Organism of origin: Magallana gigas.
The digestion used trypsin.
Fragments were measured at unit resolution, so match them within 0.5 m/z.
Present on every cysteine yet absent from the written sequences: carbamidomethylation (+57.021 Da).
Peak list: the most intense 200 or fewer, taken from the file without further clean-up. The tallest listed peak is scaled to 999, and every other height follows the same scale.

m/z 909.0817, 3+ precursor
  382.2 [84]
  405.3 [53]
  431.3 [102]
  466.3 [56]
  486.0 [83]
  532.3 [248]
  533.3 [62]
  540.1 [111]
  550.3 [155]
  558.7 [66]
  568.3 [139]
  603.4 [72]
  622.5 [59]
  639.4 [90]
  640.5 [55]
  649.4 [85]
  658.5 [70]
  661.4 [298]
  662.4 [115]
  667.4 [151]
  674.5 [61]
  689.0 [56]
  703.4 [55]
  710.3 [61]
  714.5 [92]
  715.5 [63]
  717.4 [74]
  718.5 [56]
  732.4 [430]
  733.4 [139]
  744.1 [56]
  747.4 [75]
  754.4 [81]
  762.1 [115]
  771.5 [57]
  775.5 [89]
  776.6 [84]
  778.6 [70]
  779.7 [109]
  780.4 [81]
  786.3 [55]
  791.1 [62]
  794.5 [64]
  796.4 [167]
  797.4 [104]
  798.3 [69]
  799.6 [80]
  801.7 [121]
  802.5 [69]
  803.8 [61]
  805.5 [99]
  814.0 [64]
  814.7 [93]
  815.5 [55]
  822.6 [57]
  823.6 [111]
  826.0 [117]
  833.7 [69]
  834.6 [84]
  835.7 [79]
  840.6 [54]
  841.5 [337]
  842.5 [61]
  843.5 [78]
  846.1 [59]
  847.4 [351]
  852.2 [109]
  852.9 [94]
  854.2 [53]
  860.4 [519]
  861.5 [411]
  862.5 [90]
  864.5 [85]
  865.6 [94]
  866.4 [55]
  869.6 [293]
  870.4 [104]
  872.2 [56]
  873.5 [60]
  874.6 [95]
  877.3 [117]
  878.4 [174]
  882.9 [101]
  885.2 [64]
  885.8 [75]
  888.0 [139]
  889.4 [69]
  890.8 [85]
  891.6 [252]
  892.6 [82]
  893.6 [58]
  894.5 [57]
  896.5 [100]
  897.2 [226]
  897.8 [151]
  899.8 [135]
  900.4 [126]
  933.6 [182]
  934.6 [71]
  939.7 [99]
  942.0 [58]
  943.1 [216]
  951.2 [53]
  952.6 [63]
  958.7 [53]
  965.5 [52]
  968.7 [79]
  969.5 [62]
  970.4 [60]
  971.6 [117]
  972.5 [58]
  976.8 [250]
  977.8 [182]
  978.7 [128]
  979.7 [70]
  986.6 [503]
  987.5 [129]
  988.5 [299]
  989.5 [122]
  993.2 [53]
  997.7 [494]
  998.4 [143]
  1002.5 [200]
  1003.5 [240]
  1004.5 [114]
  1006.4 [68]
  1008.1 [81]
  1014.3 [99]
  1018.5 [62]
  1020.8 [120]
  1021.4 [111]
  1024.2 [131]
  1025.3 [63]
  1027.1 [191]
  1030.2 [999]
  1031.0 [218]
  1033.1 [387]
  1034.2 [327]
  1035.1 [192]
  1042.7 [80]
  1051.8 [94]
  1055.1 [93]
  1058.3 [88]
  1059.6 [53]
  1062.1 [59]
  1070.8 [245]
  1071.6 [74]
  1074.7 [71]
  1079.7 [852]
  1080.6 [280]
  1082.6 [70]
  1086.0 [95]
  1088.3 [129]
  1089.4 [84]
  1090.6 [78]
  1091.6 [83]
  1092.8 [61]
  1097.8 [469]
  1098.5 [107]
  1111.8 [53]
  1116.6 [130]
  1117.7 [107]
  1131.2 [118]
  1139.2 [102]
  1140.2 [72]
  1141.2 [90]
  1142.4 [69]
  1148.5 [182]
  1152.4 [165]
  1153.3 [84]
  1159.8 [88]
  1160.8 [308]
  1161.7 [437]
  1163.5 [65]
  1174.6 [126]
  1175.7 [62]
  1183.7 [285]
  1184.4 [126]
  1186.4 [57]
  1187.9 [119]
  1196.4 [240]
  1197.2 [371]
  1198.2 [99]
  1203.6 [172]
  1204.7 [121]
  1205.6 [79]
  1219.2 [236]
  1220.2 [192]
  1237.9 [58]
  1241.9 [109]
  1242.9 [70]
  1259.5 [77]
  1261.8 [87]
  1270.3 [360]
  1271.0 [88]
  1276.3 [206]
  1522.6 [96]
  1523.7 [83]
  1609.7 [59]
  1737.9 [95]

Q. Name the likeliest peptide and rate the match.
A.
- SVM[Oxidation]AYVSSYYHAFSGAQQAETAANR (prob. 0.99)

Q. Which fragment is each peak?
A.
m/z 405.3: b4
m/z 431.3: y4
m/z 532.3: y5
m/z 533.3: y5 iso1
m/z 550.3: b5-H2O
m/z 568.3: b5
m/z 639.4: a6
m/z 661.4: y6
m/z 662.4: y6 iso1
m/z 667.4: b6
m/z 732.4: y7
m/z 733.4: y7 iso1
m/z 754.4: b7
m/z 762.1: b13^2+
m/z 805.5: b14^2+
m/z 841.5: b8
m/z 847.4: y23^3+
m/z 860.4: y8
m/z 869.6: b16^2+
m/z 933.6: b17^2+
m/z 943.1: y17^2+
m/z 986.6: y18^2+
m/z 988.5: y9
m/z 989.5: y9 iso1
m/z 997.7: b18^2+
m/z 1030.2: y19^2+
m/z 1033.1: b19^2+
m/z 1079.7: y20^2+
m/z 1097.8: b20^2+
m/z 1116.6: y11
m/z 1117.7: y11 iso1
m/z 1160.8: y21^2+
m/z 1183.7: b22^2+
m/z 1203.6: y12
m/z 1204.7: y12 iso1
m/z 1219.2: b23^2+
m/z 1270.3: y23^2+
m/z 1276.3: b24^2+
m/z 1522.6: b13
m/z 1523.7: b13 iso1
m/z 1609.7: b14
m/z 1737.9: b16

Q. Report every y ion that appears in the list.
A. y4, y5, y6, y7, y8, y9, y11, y12, y17, y18, y19, y20, y21 and y23.